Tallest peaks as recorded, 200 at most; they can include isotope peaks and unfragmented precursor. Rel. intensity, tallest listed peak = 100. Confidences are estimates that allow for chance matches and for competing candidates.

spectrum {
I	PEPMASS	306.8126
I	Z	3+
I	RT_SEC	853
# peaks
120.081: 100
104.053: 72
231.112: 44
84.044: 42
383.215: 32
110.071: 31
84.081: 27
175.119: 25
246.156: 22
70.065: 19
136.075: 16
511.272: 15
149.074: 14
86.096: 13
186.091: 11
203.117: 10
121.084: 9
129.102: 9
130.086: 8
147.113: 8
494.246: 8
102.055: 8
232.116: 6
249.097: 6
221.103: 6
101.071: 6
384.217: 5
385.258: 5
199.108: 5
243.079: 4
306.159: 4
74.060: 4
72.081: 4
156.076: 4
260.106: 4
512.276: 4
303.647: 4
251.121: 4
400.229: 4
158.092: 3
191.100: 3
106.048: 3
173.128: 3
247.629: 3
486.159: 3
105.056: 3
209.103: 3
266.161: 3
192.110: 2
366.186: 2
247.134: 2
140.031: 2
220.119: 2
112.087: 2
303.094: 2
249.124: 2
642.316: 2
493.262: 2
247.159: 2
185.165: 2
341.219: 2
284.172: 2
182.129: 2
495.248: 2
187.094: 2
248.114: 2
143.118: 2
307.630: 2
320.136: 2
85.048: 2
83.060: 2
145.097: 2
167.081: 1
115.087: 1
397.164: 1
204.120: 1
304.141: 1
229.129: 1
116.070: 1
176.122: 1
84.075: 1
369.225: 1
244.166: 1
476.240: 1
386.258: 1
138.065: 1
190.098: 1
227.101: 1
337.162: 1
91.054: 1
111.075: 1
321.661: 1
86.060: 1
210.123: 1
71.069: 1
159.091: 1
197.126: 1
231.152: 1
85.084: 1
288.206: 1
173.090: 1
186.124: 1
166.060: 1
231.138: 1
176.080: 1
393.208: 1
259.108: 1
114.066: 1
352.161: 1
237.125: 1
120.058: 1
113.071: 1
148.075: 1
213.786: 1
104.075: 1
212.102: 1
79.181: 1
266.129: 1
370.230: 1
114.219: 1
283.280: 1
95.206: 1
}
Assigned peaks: 175.119 y1+; 246.156 y2+; 383.215 y3+; 192.110 y3++; 511.272 y4+; 642.316 y5+; 321.661 y5++; 158.092 y1-NH3+; 229.129 y2-NH3+; 366.186 y3-NH3+; 493.262 y4-H2O+; 494.246 y4-NH3+; 247.629 y4-NH3++; 259.108 b2-H2O+; 102.055 a1+; 249.124 a2+; 209.103 HA internal; 260.106 MQ internal; 337.162 QHA internal; 397.164 MQH internal; 84.044 immonium E-H2O; 101.071 immonium Q; 104.053 immonium M; 110.071 immonium H; 112.087 immonium R-NH3; 120.081 immonium F; 85.048 immonium E-H2O M+1; 105.056 immonium M M+1; 111.075 immonium H M+1; 121.084 immonium F M+1; 176.122 y1+ M+1; 247.159 y2+ M+1; 384.217 y3+ M+1; 495.248 y4-NH3+ M+1; 512.276 y4+ M+1
Best hit: EFMQHAR
Probability correct: 0.99
Molecular formula: C39H59N13O11S
Error: -2.0 ppm
Explained intensity: 56%
Bonds covered: 5 of 6
Measured neutral mass: 917.416 Da

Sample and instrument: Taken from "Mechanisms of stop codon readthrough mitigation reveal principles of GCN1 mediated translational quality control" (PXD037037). Species listed for the study: Caenorhabditis elegans and Homo sapiens. Digestion of the proteins employed trypsin. The mass spectrometer used was Q Exactive HF, with HCD as the fragmentation method.